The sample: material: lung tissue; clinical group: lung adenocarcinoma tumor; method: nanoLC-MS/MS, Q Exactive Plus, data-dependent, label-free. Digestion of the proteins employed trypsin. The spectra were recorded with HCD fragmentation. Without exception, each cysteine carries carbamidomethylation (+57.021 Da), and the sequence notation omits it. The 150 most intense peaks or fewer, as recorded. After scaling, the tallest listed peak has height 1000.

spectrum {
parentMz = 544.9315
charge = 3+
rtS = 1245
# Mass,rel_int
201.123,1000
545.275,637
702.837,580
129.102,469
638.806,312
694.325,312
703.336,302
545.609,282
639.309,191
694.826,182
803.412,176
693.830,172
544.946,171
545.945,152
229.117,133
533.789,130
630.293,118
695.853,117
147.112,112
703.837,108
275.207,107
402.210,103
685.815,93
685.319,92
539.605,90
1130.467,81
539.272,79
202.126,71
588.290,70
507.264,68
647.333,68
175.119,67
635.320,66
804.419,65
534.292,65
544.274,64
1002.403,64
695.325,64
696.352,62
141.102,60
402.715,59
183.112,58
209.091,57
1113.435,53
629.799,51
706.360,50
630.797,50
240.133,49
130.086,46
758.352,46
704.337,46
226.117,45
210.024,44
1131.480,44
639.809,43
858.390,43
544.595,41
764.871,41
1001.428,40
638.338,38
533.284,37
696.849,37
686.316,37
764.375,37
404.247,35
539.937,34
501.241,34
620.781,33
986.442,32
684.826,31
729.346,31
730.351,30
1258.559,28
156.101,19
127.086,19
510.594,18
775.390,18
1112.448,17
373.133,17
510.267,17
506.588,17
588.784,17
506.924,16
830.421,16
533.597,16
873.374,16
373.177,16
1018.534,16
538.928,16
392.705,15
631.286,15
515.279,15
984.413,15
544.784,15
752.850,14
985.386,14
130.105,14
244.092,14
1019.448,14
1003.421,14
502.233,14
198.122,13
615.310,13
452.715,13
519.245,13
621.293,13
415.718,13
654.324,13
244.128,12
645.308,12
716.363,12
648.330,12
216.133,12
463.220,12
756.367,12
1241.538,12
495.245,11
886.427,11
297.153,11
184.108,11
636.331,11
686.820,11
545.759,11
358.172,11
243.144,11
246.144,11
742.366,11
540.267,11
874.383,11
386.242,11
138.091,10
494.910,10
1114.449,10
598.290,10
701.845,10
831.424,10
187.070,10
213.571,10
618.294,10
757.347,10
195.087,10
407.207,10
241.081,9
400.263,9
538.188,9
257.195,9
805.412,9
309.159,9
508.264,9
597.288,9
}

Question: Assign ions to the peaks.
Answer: y1+ = 147.11, y2+ = 275.21, y3+ = 404.25, y4+ = 533.28, y5+ = 647.33, y6+ = 775.39, y7++ = 452.72, y8+ = 1019.45, y9++ = 588.29, y10++ = 638.81, y11++ = 702.84, y12+++ = 506.59, b2+ = 229.12, b6+ = 729.35, b7+ = 858.39, b8+ = 986.44, y1-H2O+ = 129.10, y1-NH3+ = 130.09, y2-H2O+ = 257.20, y3-H2O+ = 386.24, y4-H2O+ = 515.28, y6-NH3+ = 758.35, y7-H2O+ = 886.43, y10-H2O++ = 629.80, y10-NH3++ = 630.29, y11-H2O++ = 693.83, y11-NH3++ = 694.33, b5-NH3+ = 597.29, a2+ = 201.12, prec-H2O+++ = 538.93, NE internal = 244.09, DEQ internal = 373.13, QTRD internal = 501.24, y1-H2O+ M+1 = 130.11, a2+ M+1 = 202.13, y12+++ M+1 = 506.92, y10-NH3++ M+1 = 630.80, y10++ M+1 = 639.31, y10++ M+2 = 639.81, y11-NH3++ M+1 = 694.83, y11-NH3++ M+2 = 695.33, y11++ M+1 = 703.34, y11++ M+2 = 703.84, y11++ M+3 = 704.34

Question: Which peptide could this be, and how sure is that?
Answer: {"DLQTRDEQNEEKK": "99%"}